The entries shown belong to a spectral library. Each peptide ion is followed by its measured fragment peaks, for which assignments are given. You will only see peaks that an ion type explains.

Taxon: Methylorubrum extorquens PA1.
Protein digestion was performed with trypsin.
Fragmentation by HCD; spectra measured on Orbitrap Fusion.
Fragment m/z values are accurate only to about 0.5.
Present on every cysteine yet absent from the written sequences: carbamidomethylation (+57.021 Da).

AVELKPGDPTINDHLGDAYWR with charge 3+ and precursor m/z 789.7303
* 143.18, 25 = a2
* 157.11, 17 = y1-H2O
* 171.01, 20 = b2
* 300.10, 78 = b3
* 413.26, 30 = b4
* 509.27, 25 = y8(2+)
* 595.48, 17 = y4
* 767.23, 23 = y6
* 779.81, 58 = y13(2+)
* 810.54, 14 = b8
* 880.64, 16 = y7
* 914.30, 100 = y16(2+)
* 1017.57, 22 = y8
* 1246.64, 15 = y10
* 1247.67, 13 = y10 isotope
Est. probability: 99%

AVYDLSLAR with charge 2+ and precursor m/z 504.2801
* 136.20, 80 = imm Y
* 143.16, 96 = a2
* 171.07, 40 = b2
* 175.19, 22 = y1
* 359.29, 18 = y3
* 446.26, 32 = y4
* 495.05, 100 = p-H2O(2+)
* 559.48, 68 = y5
* 674.59, 66 = y6
* 837.49, 87 = y7
* 838.45, 33 = y7 isotope
Est. probability: 99%

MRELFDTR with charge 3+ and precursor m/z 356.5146
* 120.13, 96 = imm F
* 175.10, 22 = y1
* 259.12, 6 = y2-NH3
* 276.13, 100 = y2
* 288.16, 16 = b2
* 389.16, 16 = a3
* 391.19, 28 = y3
* 417.16, 37 = b3
* 418.21, 9 = b3 isotope
* 530.26, 21 = b4
* 531.24, 10 = b4 isotope
* 538.22, 6 = y4
Est. probability: 98%